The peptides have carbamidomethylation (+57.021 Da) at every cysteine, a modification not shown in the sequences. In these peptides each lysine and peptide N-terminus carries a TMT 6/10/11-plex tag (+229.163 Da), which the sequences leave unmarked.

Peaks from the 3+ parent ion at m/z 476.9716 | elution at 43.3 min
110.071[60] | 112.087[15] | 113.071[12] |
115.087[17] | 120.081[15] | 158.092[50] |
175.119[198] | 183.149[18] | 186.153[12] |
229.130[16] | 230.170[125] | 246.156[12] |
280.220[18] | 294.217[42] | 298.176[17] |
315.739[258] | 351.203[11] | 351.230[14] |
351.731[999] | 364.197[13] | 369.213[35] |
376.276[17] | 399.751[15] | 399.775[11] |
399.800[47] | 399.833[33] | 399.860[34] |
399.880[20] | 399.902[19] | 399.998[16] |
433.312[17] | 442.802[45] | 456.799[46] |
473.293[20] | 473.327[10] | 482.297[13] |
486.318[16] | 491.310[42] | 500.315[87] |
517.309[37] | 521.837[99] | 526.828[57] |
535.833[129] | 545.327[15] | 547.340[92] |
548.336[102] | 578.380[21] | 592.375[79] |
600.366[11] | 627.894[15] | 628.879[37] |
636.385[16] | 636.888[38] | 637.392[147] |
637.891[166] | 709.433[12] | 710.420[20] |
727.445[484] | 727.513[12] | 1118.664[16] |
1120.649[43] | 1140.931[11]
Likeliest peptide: KDPLSALAR, very strong
Theoretical neutral mass: 1427.8866 Da
Share of listed intensity explained: 61%
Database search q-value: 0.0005
Species: Rattus norvegicus
Residues whose order the peaks leave open: P3-L4
Labelled peaks:
m/z 112.087: imm. R-NH3
m/z 158.092: y1-NH3
m/z 175.119: y1
m/z 229.130: y2-NH3
m/z 230.170: whole tag
m/z 246.156: y2
m/z 294.217: b1++
m/z 298.176: PLS internal
m/z 351.731: b2++
m/z 369.213: PLSA internal
m/z 456.799: b4++
m/z 482.297: PLSAL internal
m/z 491.310: b5-H2O++
m/z 500.315: b5++
m/z 517.309: y5
m/z 526.828: b6-H2O++
m/z 535.833: b6++
m/z 592.375: b7++
m/z 627.894: b8++
m/z 709.433: y7-H2O
m/z 710.420: y7-NH3
m/z 727.445: y7

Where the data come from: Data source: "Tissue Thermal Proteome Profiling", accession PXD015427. The sample comes from Rattus norvegicus. Protease for the digest: trypsin. Precursors were fragmented using HCD; instrument: Q Exactive.